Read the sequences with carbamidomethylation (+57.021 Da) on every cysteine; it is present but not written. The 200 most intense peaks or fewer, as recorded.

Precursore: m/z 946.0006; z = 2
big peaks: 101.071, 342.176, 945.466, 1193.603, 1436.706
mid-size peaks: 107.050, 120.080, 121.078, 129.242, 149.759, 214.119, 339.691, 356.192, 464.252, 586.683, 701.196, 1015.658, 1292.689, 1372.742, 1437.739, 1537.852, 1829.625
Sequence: VNQIGSVTESIEAVVM(+15.99)AK (0.90)
Modified residues: oxidation on M16 | Chemical formula: C80H139N21O29S | Monoisotopic mass: 1889.9768 Da | Matched intensity: 54% | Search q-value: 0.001 | Stretches of unproven order: V1-N2, G5-S6, T8-V14, V15-K18
Fragment ions: y14 = 1436.71, b3 = 342.18, y11 = 1193.60, imm. Q = 101.07, b2 = 214.12, y4 = 464.25, y12 = 1292.69, int(NQI) = 356.19

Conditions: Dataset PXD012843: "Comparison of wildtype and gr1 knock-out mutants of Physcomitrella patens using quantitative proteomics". This one is from Physcomitrium patens. Recorded for this sample: material: protonema; treatment: low light; mixed genotypes: wild type background (plastid roGFP2 sensor line) and gr1 knockout. Digest: trypsin. Mass spectrometer: Q Exactive. Fragmentation method: HCD.